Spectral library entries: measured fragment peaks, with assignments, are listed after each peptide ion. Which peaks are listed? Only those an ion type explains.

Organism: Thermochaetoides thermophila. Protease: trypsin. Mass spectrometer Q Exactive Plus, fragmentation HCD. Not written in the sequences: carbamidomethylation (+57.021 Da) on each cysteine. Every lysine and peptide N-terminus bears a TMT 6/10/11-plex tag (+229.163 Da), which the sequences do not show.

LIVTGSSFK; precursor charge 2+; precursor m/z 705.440
120.081=5.9 imm. F|230.169=100.0 intact tag|315.258=22.9 a1|343.253=65.7 b1|376.274=43.1 y1|428.342=11.2 a2|456.337=59.4 b2|523.343=10.9 y2|527.409=5.5 a3|555.405=35.9 b3|
610.375=14.0 y3|656.453=18.1 b4|696.438=6.4 parent-H2O++|697.407=11.9 y4|713.475=6.3 b5|754.428=36.6 y5|800.508=8.0 b6|855.476=64.9 y6|869.527=3.2 b7-H2O|887.539=7.8 b7|
936.530=2.7 y7-H2O|954.544=57.1 y7|1016.595=3.8 b8-H2O|1034.609=3.1 b8|1049.616=3.1 y8-H2O|1067.628=46.2 y8
Conf.: secure

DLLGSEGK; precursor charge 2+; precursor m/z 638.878
230.169=61.6 intact tag|345.196=73.0 b1|376.274=11.6 y1|430.285=18.3 a2|433.296=42.2 y2|458.279=55.5 b2|543.369=12.9 a3|544.329=3.0 y3-H2O|562.338=14.1 y3|571.363=48.9 b3|
628.386=22.4 b4|629.872=27.0 parent-H2O++|649.368=19.6 y4|687.422=3.5 a5|688.379=4.0 y5-H2O|706.391=100.0 y5|715.416=14.5 b5|816.463=7.9 a6|819.476=51.1 y6|826.446=3.3 b6-H2O|
844.459=29.1 b6|901.481=7.4 b7|932.559=44.8 y7
Conf.: secure

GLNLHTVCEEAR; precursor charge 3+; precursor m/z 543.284
110.071=80.7 imm. H|112.087=1.8 imm. R-NH3|133.043=2.2 imm. C(cam)|158.092=4.1 y1-NH3|175.119=12.7 y1|211.119=1.5 int HT-CO|221.103=1.4 int HT-H2O|229.129=2.8 y2-NH3|230.170=6.7 intact tag|239.114=2.9 int HT|
246.156=28.3 y2|251.150=1.6 int LH|287.192=2.1 b1|290.080=2.7 int CE|372.280=1.7 a2|375.198=6.1 y3|382.734=21.9 b5++|400.275=8.1 b2|419.122=3.9 int CEE|424.252=21.0 b6-H2O++|
433.258=21.9 b6++|473.787=8.5 b7-H2O++|482.793=1.8 b7++|486.323=4.6 a3|492.221=11.8 y8-H2O++|501.227=7.1 y8++|504.240=7.9 y4|514.318=69.3 b3|537.282=71.6 parent-H2O+++|548.762=1.4 y9-H2O++|
549.265=1.4 y9-H2O++ M+1|553.803=2.4 b8-H2O++|562.807=3.8 b8++|599.407=34.7 a4|618.324=5.0 b9-H2O++|627.402=100.0 b4|647.245=4.1 y5-NH3|664.272=51.7 y5|682.846=7.6 b10-H2O++|691.848=5.4 b10++|
763.340=53.8 y6|764.460=5.8 b5|846.376=5.9 y7-H2O|864.388=92.5 y7|983.436=5.7 y8-H2O|1001.447=12.3 y8
Conf.: secure

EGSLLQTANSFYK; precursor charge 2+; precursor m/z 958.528
120.080=4.2 imm. F|136.075=3.3 imm. Y|230.170=100.0 intact tag|331.217=16.3 a1|359.211=33.4 b1|376.274=63.6 y1|416.233=17.5 b2|475.269=9.3 a3|485.255=3.0 b3-H2O|503.265=48.3 b3|
539.338=51.2 y2|588.354=29.3 a4|598.340=8.4 b4-H2O|616.349=73.7 b4|686.406=26.3 y3|701.437=16.3 a5|729.432=63.9 b5|773.438=31.6 y4|829.499=8.7 a6|857.491=64.8 b6|
870.451=6.2 y5-NH3|887.480=34.0 y5|940.522=8.6 b7-H2O|941.521=10.0 b7-H2O M+1|949.527=28.0 parent-H2O++|950.020=88.2 parent-NH3++|1001.580=3.0 a8|1011.563=6.8 b8-H2O|1029.574=21.8 b8|1059.565=55.6 y7|
1143.615=21.8 b9|1169.608=7.0 y8-H2O|1170.598=14.9 y8-NH3|1187.624=42.3 y8|1202.654=5.4 a10|1212.639=4.6 b10-H2O|1230.651=18.7 b10|1282.696=3.0 y9-H2O|1300.705=33.3 y9|1359.709=8.3 b11-H2O|
1377.719=12.2 b11|1413.799=8.6 y10|1512.790=3.8 a12|1513.786=4.0 a12 M+1|1540.788=11.4 b12|1557.848=13.9 y12
Conf.: secure